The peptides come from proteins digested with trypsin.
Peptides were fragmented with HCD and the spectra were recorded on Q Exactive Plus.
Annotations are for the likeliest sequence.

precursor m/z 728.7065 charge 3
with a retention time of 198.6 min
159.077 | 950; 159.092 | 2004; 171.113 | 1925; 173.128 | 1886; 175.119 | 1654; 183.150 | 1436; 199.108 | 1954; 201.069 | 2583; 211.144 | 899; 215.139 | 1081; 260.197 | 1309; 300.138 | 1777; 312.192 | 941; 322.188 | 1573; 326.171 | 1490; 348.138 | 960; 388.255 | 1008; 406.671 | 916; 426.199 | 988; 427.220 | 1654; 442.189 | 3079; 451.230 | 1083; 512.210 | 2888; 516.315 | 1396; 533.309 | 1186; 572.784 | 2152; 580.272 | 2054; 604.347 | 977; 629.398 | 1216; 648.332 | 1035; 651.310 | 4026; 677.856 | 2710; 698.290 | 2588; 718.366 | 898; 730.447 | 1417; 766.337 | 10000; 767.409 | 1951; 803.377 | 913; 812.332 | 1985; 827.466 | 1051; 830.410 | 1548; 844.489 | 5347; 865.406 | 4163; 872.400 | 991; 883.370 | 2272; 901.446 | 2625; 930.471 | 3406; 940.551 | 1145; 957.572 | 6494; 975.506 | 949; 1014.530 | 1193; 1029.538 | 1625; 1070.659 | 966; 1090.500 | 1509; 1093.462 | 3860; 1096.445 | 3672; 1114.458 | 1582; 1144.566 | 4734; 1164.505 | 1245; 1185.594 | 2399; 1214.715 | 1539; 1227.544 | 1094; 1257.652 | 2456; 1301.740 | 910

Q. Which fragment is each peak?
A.
260.197,y2
388.255,y3
516.315,y4
629.398,y5
730.447,y6
844.489,y7
957.572,y8
1070.659,y9
1214.715,y11
1301.740,y12
512.210,b5
698.290,b6
812.332,b7
406.671,b7++
883.370,b8
442.189,b8++
1114.458,b11
1227.544,b12
827.466,y7-NH3
940.551,y8-NH3
1096.445,b11-H2O
159.092,W immonium

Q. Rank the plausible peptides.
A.
1. HDSTAWNASGSILNTLQQLK: high
Apparently also in the isolation window: TWKEVC[+125.0477]FAC[+125.0477]VDAEEFR, charge 3, m/z 728.32; its peaks: y1 175.119, y2 322.188, y3 451.230, y4 580.272, y5 651.310, y6 766.337, y7 865.406, b6 872.400, b8 1090.500, y8 1093.462, y9 1164.505